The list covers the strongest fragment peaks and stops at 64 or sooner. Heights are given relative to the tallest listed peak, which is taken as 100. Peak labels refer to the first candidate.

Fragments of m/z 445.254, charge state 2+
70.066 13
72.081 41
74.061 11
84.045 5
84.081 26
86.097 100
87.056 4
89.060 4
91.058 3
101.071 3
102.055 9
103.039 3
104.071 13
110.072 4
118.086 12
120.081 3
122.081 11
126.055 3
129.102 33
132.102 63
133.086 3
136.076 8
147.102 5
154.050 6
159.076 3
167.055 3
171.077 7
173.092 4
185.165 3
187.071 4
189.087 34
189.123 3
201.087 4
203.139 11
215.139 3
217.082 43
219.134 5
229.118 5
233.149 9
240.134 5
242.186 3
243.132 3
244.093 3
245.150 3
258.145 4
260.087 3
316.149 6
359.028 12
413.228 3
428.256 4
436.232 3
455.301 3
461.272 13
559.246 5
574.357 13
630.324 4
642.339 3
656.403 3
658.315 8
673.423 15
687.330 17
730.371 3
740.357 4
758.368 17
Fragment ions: 132.102 = y1 +L; 219.134 = y2 +S; 461.272 = y4 +KN; 574.357 = y5 +I; 673.423 = y6 +V; 217.082 = b2 +SE; 316.149 = b3 +V; 656.403 = y6-NH3; 189.087 = a2; 229.118 = int(EV); 242.186 = int(IK); 455.301 = int(VIKN); 72.081 = V immonium; 84.045 = E-H2O immonium; 84.081 = K-NH3 immonium; 86.097 = L/I immonium; 87.056 = N immonium; 102.055 = E immonium
Proposed peptide: SEVIKNSL (prob. 0.98)
Modifications: none
Chemical formula: C38H68N10O14
Share of listed intensity explained: 57%
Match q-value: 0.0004
Protein match: UV radiation resistance-associated gene protein (UVRAG, Q9P2Y5)
Position in protein: 83-90

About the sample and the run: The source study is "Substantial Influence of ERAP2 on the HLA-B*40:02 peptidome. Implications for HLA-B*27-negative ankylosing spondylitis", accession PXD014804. The sample was taken from Homo sapiens. The study asks how the aminopeptidase ERAP2 shapes the peptide repertoire presented by HLA-B*40:02, an MHC class I allele linked to ankylosing spondylitis. HLA-B*40:02-bound peptides from wild-type and CRISPR ERAP2-knockout C1R-B*40:02 transfectant cells were compared by label-free quantitative LC-MS/MS, with three independent preparations per cell line. The sample: strain: HMy2.C1R transfected with HLA-B*40:02; material: B lymphoblastoid cells; extract: HLA class I-bound peptides (W6/32 immunoaffinity, acid elution). Peptides analyzed as is, no protease digest. Instrument: Q Exactive (fragmentation by HCD).